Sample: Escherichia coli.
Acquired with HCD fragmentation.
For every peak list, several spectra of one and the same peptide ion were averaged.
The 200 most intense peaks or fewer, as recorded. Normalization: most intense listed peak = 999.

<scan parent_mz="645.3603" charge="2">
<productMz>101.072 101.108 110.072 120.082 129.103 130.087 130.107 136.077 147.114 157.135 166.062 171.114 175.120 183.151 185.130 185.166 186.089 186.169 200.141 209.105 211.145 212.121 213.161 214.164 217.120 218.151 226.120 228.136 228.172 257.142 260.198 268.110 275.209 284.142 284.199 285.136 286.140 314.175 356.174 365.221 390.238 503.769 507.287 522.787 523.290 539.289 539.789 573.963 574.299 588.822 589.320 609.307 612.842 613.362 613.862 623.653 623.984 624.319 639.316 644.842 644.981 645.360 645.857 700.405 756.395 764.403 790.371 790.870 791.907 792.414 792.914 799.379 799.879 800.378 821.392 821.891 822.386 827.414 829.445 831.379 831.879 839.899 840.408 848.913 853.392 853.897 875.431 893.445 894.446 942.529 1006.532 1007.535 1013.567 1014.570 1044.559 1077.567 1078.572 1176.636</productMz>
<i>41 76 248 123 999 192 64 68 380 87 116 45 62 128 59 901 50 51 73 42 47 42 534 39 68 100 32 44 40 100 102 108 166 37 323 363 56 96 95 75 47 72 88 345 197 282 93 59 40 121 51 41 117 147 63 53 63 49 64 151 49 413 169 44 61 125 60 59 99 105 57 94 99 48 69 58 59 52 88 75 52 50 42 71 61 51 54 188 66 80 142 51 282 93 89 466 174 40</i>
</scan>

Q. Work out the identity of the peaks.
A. y1-H2O = 129.103, a2 = 185.166, b2 = 213.161, y9 = 1077.567, prec^2+ = 645.360, y1 = 147.114, b3 = 284.199, y9^2+ = 539.289, y9-CH4SO = 1013.567, y1-NH3 = 130.087, y7 = 893.445, y9 isotope = 1078.572, prec^2+ isotope = 645.857, y2 = 275.209, prec-CH4SO^2+ = 613.362, y8 = 1006.532, y6 = 764.403, y10^2+ = 588.822, int ALE = 314.175, y9-CH4SO isotope = 1014.570, y9^2+ isotope = 539.789, y9-CH4SO^2+ = 507.287, y7-CH4SO = 829.445, int AL-CO = 157.135, y8-CH4SO = 942.529, Imm-K = 101.108, y8^2+ = 503.769, y7 isotope = 894.446, y1-H2O isotope = 130.107, prec-CH4SO^2+ isotope = 613.862, int AL = 185.130, y7-H2O = 875.431, y8 isotope = 1007.535, y10^2+ isotope = 589.320, a2 isotope = 186.169, y3 = 390.238, int VA = 171.114, y6-CH4SO = 700.405, y10 = 1176.636, b2 isotope = 214.164

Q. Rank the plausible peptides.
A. IVALENM[Oxidation]IDKK 99%

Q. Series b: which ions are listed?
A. b2 and b3.

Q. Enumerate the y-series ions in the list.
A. y1, y2, y3, y6, y7, y8, y9 and y10.